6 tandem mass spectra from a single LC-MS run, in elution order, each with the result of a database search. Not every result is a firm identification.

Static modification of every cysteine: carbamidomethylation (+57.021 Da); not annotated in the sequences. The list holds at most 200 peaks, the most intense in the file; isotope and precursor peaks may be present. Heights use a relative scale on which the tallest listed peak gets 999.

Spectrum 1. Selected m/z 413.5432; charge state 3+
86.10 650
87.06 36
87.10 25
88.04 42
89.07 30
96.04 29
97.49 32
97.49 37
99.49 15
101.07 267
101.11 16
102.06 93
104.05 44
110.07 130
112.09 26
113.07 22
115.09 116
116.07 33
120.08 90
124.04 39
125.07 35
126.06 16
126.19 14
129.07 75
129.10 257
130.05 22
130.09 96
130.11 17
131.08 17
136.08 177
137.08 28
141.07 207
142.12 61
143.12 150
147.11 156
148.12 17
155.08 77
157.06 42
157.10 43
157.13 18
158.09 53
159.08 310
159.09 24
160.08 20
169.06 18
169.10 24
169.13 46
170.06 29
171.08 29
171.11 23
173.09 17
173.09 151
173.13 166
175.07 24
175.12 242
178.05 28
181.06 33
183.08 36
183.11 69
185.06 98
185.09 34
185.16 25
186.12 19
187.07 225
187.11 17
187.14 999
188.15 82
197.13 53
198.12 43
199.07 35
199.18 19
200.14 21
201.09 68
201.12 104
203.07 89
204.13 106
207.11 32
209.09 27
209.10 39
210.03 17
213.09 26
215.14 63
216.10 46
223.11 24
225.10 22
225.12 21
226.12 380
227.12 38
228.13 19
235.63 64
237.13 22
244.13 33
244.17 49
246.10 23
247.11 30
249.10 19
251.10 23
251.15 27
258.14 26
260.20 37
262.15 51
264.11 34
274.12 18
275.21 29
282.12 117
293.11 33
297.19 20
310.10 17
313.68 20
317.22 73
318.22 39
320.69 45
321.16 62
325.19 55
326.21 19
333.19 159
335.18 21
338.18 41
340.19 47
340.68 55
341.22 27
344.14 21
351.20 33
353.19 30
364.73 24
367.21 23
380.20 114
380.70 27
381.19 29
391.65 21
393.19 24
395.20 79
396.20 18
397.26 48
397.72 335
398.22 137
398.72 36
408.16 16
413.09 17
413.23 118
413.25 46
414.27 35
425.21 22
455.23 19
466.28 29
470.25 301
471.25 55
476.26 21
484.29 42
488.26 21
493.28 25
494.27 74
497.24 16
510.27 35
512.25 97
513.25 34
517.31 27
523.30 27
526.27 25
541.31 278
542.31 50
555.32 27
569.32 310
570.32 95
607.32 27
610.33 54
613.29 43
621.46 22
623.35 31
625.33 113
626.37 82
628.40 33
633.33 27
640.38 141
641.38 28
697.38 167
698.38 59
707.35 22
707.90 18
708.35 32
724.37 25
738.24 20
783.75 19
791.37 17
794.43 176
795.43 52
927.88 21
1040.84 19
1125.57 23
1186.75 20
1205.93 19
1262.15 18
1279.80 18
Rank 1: TLDDPQVHASR (0.99)
Modifications: none | Mass error: +2.1 ppm | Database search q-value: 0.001 | Precursor neutral mass: 1237.608 Da
Peaks accounted for: a2 at 187.14; imm. L/I at 86.10; y7^2+ at 397.72; y5 at 569.32; y4 at 470.25; imm. Q at 101.07; y1 at 175.12; y7 at 794.43; y6 at 697.38; y3 at 333.19; y7^2+ M+1 at 398.22; imm. H at 110.07; y5 M+1 at 570.32; a2 M+1 at 188.15; int VHAS at 395.20; y4^2+ at 235.63; b2 at 215.14; y6 M+1 at 698.38; int PQV at 325.19; y6-NH3^2+ at 340.68; y4 M+1 at 471.25; b2-H2O at 197.13; y1-NH3 at 158.09; y2 at 262.15; y6-H2O^2+ at 340.19; imm. D at 88.04; y7^2+ M+2 at 398.72; imm. R-NH3 at 112.09; imm. L/I M+1 at 87.10; int LDD at 344.14; y8^2+ at 455.23; int VHAS M+1 at 396.20

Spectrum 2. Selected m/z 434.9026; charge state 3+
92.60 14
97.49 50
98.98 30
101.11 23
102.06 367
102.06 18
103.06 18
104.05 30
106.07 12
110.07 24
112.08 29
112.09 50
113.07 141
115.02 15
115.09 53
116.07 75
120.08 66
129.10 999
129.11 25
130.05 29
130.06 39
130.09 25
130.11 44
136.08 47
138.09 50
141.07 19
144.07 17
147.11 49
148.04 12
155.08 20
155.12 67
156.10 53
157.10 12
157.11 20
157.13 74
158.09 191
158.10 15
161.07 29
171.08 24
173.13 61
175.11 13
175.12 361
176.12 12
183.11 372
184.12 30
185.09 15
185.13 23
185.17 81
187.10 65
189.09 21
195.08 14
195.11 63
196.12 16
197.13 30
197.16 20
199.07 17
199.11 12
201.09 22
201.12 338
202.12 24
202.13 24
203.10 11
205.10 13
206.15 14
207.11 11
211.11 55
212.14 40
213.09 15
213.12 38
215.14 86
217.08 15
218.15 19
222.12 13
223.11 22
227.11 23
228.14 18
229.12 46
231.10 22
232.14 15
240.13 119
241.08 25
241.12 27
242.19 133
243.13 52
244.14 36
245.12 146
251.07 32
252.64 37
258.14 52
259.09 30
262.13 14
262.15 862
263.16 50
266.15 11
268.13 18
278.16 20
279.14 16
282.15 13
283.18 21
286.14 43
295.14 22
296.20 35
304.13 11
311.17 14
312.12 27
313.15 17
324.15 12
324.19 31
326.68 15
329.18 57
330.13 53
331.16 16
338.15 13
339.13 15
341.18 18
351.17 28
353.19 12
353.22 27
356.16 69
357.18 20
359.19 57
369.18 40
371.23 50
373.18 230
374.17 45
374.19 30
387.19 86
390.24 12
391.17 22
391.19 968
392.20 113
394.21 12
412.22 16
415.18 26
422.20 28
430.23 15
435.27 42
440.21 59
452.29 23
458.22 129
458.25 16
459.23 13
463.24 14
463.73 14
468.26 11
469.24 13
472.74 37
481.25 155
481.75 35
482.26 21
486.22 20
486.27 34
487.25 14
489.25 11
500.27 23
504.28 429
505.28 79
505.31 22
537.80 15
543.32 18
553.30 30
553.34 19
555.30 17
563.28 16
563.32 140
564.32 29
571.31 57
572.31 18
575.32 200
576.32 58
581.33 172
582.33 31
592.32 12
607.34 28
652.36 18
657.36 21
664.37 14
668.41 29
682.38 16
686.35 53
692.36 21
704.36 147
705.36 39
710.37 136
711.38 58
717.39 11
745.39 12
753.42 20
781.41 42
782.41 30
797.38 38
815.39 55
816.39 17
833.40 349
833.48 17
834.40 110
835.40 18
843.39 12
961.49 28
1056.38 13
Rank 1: unidentified
Precursor neutral mass: 1301.686 Da

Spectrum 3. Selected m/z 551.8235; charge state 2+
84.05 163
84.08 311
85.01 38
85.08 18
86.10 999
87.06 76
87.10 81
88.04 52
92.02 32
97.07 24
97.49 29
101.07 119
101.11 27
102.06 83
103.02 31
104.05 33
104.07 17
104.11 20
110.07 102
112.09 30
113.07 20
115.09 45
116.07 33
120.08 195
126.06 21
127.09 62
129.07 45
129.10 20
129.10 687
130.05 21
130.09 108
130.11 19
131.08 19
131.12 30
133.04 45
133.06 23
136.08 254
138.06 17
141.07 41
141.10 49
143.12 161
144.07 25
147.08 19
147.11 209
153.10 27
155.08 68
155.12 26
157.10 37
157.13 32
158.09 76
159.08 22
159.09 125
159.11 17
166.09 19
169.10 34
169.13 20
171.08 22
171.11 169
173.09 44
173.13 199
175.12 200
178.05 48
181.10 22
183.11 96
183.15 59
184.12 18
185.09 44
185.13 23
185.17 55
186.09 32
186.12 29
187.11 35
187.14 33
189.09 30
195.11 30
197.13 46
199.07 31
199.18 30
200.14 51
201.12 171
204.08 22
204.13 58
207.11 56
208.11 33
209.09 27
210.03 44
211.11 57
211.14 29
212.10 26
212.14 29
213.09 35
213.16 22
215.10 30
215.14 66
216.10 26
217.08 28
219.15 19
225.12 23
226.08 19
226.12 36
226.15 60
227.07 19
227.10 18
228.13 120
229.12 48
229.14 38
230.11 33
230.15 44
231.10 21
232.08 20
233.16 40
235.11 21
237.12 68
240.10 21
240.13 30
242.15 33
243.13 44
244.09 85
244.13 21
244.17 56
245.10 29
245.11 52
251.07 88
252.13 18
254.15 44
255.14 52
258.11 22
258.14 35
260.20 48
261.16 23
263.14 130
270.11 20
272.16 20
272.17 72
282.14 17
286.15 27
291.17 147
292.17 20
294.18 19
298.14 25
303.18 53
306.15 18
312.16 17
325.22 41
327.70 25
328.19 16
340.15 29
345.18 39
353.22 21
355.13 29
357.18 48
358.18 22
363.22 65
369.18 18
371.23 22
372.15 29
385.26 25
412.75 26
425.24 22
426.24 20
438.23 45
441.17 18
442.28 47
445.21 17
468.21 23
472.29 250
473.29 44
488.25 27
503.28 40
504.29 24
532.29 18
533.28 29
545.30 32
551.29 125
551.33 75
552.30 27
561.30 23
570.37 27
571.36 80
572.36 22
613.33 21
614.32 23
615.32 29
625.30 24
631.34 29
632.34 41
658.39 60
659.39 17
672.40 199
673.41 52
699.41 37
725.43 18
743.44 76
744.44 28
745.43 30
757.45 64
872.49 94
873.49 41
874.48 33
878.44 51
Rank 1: TKDVLIEQR selected as M+1 (0.75); KTDVTVVSPR selected as M+1 (0.10); another sequence or form (0.15)
More than one sequence is compatible with the scan.
Precursor neutral mass: 1101.632 Da (M+1 peak)
Peaks accounted for, taking the likeliest candidate: imm. L/I at 86.10; imm. K-NH3 at 84.08; y1 at 175.12; imm. E-H2O at 84.05; imm. Q at 101.07; y7 at 872.49; imm. E at 102.06; imm. L/I M+1 at 87.10; y1-NH3 at 158.09; y6 at 757.45; y5 at 658.39; y2 at 303.18; imm. D at 88.04; b2 at 230.15; y7 M+1 at 873.49; b3 at 345.18; y4 at 545.30; imm. R-NH3 at 112.09; b2-H2O at 212.14; imm. K at 101.11; y2-NH3 at 286.15; imm. K-NH3 M+1 at 85.08; y5 M+1 at 659.39

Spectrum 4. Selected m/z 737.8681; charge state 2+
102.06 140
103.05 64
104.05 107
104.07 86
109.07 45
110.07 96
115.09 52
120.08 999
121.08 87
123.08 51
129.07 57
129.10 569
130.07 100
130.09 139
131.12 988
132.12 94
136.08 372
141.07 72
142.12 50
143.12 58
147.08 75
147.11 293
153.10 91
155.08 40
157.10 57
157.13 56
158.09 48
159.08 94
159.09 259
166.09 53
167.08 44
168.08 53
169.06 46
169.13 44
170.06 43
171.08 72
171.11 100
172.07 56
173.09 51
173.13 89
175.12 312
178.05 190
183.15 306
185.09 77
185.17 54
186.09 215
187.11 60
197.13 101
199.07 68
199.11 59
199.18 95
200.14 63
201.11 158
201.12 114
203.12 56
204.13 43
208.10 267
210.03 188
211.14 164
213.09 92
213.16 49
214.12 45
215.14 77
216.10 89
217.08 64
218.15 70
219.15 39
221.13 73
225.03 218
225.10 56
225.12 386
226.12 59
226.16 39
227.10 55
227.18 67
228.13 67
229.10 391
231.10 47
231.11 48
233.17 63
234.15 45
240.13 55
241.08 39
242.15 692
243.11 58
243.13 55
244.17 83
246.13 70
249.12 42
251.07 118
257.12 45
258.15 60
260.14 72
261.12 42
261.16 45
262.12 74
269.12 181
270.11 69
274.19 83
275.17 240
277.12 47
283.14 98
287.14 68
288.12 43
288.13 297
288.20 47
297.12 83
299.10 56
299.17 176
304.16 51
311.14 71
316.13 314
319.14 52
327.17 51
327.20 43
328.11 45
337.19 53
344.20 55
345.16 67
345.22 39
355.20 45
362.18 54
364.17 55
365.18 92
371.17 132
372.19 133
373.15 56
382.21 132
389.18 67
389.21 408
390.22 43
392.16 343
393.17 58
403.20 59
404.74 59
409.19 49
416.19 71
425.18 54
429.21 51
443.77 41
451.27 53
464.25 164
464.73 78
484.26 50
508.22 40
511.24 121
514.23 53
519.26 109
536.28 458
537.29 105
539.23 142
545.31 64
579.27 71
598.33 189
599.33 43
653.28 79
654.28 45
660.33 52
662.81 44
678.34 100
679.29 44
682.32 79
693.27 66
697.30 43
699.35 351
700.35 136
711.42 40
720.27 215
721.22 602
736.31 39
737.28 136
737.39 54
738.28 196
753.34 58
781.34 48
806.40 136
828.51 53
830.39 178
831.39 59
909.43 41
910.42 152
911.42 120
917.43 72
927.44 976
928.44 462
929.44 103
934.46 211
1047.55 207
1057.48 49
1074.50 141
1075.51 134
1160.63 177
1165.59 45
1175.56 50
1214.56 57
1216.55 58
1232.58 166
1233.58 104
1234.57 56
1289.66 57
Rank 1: LQGTFPMYFNGAK selected as M+1 (0.99)
Modifications: none | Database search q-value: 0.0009 | Precursor neutral mass: 1473.722 Da (M+1 peak)
Peaks accounted for: imm. F at 120.08; y8 at 927.44; b2 at 242.15; y1-H2O at 129.10; y8 M+1 at 928.44; y5 at 536.28; y4 at 389.21; b2-NH3 at 225.12; imm. Y at 136.08; y6 at 699.35; int PMY at 392.16; y1 at 147.11; y3 at 275.17; int QGT-H2O at 269.12; y7 at 830.39; b3 at 299.17; y11 at 1232.58; y8-NH3 at 910.42; int FPMY at 539.23; y9 at 1074.50; y1-NH3 at 130.09; y6 M+1 at 700.35; y9 M+1 at 1075.51; y4-NH3 at 372.19; b4-H2O at 382.21; y8-NH3 M+1 at 911.42; y2-NH3 at 201.12; y5-NH3 at 519.26; imm. M at 104.05; y5 M+1 at 537.29; y11 M+1 at 1233.58; y8 M+2 at 929.44; imm. F M+1 at 121.08; int PMYFN at 653.28; y6-NH3 at 682.32; y10-H2O^2+ at 579.27; y2 at 218.15; int QGT at 287.14; y2-H2O at 200.14; y3-NH3 at 258.15; int GTFP at 403.20; y7 M+1 at 831.39; int PMY M+1 at 393.17; int NGA at 243.11; y11-H2O at 1214.56; y11 M+2 at 1234.57; int YFN at 425.18; int FNG at 319.14; y10 at 1175.56; y9-NH3 at 1057.48; int PMYFN M+1 at 654.28; y4 M+1 at 390.22

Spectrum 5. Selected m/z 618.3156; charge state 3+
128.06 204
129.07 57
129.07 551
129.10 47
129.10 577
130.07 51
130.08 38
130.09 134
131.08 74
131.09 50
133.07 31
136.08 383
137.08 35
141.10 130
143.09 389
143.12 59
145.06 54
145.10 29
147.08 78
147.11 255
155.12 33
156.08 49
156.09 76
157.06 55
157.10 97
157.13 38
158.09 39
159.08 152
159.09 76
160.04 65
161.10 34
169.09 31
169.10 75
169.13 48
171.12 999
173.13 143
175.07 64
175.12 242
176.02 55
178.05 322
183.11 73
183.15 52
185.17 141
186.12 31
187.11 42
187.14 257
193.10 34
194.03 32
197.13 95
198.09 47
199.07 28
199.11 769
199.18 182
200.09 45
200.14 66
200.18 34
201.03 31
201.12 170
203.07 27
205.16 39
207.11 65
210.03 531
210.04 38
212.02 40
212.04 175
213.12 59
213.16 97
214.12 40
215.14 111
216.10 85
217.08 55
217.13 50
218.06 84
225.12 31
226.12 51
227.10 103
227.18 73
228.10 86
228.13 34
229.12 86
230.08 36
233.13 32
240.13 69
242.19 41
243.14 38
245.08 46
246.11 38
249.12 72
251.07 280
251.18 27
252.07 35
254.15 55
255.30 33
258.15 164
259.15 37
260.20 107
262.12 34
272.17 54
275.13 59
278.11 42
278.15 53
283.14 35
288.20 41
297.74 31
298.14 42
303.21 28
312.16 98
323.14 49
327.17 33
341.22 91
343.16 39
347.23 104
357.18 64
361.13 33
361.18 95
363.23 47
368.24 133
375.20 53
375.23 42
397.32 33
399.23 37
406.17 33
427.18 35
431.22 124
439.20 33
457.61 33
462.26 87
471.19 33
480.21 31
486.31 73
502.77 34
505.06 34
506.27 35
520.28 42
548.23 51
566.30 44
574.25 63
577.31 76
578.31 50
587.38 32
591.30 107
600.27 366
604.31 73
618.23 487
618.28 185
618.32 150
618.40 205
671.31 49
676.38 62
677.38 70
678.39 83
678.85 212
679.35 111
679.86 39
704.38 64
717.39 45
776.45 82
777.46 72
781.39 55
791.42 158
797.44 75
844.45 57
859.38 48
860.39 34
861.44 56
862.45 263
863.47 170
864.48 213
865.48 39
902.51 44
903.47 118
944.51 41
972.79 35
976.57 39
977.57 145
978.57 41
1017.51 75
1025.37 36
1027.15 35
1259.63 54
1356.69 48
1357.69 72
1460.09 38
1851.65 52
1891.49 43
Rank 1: SSASSQLDTIASLEDSLK selected as M+1 (0.90)
Modifications: none | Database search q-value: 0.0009 | Precursor neutral mass: 1851.925 Da (M+1 peak)
Peaks accounted for: y1-H2O at 129.10; y8 at 862.45; y1 at 147.11; y7 at 791.42; y1-NH3 at 130.09; y2 at 260.20; y5 at 591.30; y3 at 347.23; y4 at 462.26; b3-H2O at 228.10; a2 at 147.08; y6 at 704.38; b2 at 175.07; y8-H2O at 844.45; b2-H2O at 157.06; b6 at 548.23; b9-H2O at 859.38; y2-H2O at 242.19; b3 at 246.11; b9-H2O M+1 at 860.39

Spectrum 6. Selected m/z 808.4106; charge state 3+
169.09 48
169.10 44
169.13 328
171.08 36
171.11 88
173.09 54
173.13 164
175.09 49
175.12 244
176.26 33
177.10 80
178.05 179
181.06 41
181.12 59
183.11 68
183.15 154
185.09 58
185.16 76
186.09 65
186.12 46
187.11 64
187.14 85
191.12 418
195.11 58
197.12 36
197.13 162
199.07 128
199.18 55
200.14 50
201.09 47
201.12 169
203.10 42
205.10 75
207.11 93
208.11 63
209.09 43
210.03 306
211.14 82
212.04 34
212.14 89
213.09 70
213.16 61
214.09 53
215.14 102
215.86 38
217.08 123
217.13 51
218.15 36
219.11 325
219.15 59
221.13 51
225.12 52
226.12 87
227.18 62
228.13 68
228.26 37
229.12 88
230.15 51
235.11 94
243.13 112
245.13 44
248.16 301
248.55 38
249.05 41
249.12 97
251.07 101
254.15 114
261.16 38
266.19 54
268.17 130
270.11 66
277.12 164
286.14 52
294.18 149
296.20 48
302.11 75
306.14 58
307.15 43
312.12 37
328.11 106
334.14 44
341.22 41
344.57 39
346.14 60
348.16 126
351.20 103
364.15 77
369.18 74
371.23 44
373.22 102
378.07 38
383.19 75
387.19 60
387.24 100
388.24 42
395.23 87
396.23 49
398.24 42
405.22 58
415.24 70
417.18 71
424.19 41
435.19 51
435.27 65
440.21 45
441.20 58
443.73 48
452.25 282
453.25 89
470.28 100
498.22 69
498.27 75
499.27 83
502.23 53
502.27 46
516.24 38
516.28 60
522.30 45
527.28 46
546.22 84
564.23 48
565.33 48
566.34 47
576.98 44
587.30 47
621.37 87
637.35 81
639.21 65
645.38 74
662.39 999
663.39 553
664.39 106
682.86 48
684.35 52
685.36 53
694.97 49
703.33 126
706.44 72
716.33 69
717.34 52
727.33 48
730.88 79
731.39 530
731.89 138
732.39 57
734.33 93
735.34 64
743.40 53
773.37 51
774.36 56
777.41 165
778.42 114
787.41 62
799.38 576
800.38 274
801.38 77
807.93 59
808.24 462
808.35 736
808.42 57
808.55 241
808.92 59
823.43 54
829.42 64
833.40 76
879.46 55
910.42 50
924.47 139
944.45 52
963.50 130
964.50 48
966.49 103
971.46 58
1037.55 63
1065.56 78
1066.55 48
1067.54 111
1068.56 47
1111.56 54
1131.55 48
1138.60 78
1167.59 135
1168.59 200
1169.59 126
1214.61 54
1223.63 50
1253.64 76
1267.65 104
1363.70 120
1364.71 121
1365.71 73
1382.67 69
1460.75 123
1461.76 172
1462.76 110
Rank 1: AFESELGVQPPVGFWDPLGFTK selected as M+2 (0.95); AFESELGVQ(deam)PPVGFWDPLGFTK selected as M+1 (0.05)
The extra dalton could be deamidation or an isotope peak.
Modifications: none | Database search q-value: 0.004 | Precursor neutral mass: 2422.210 Da (M+2 peak)
Peaks accounted for, taking the likeliest candidate: y6 at 662.39; y6 M+1 at 663.39; y13^2+ M+1 at 731.39; a2 at 191.12; b2 at 219.11; y2 at 248.16; y4 at 452.25; y10 M+1 at 1168.59; y13 M+1 at 1461.76; y7 at 777.41; int PPV at 294.18; y13^2+ M+2 at 731.89; y10 at 1167.59; int PLG at 268.17; y8 at 963.50; b3 at 348.16; y10 M+2 at 1169.59; y13 at 1460.75; y12 M+1 at 1364.71; y12 at 1363.70; y7 M+1 at 778.42; int PVG at 254.15; y13 M+2 at 1462.76; y6 M+2 at 664.39; int PPVG at 351.20; b7 at 734.33; y4 M+1 at 453.25; y3 at 395.23; b5-H2O at 546.22; y13^2+ at 730.88; int FES at 364.15; b8 at 833.40; int DPLG at 383.19; int PPVGF at 498.27; y12 M+2 at 1365.71; b4-H2O at 417.18; int PLGF at 415.24; b7-H2O at 716.33; b7 M+1 at 735.34; int SELG at 387.19; int PLGFT at 516.28; int FES-H2O at 346.14; int GFT at 306.14; y13^2+ M+3 at 732.39; b7-H2O M+1 at 717.34; int PPVGFW at 684.35; b4 at 435.19; y2-H2O at 230.15; y3 M+1 at 396.23; y8 M+1 at 964.50; b5 at 564.23; y5 at 565.33; int PVGFW at 587.30; int LGVQ at 398.24

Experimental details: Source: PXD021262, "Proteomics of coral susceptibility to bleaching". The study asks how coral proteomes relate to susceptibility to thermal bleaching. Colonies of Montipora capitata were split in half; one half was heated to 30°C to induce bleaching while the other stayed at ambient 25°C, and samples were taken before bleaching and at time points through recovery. Sample details: organism: Montipora capitata; material: coral tissue and skeletal matrix. Proteolytic enzyme: trypsin. The instrument in this experiment was Q Exactive; ions were fragmented by HCD.